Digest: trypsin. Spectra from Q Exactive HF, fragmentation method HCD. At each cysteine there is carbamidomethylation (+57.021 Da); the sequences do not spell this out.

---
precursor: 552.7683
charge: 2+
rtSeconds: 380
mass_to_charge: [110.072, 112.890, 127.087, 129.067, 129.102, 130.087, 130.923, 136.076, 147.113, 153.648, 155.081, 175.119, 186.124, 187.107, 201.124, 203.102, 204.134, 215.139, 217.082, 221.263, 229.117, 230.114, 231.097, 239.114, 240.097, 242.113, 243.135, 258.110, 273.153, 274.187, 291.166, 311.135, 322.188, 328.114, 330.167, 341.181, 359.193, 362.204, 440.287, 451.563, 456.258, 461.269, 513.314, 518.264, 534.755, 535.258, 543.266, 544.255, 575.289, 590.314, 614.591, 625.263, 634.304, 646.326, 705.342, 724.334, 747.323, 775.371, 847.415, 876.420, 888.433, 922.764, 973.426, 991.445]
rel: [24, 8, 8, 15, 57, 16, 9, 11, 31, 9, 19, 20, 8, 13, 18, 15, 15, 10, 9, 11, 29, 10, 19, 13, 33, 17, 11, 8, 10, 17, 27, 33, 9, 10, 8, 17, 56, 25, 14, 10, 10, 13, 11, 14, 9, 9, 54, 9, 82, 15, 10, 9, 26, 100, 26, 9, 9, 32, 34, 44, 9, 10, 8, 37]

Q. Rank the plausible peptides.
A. IDTEAGGSQAR - 0.99

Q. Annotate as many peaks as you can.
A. 175.119 y1, 518.264 y5, 575.289 y6, 646.326 y7, 775.371 y8, 876.420 y9, 991.445 y10, 229.117 b2, 330.167 b3, 973.426 y10-H2O, 201.124 a2, 544.255 p-NH3++, 240.097 int EAG-H2O, 258.110 int EAG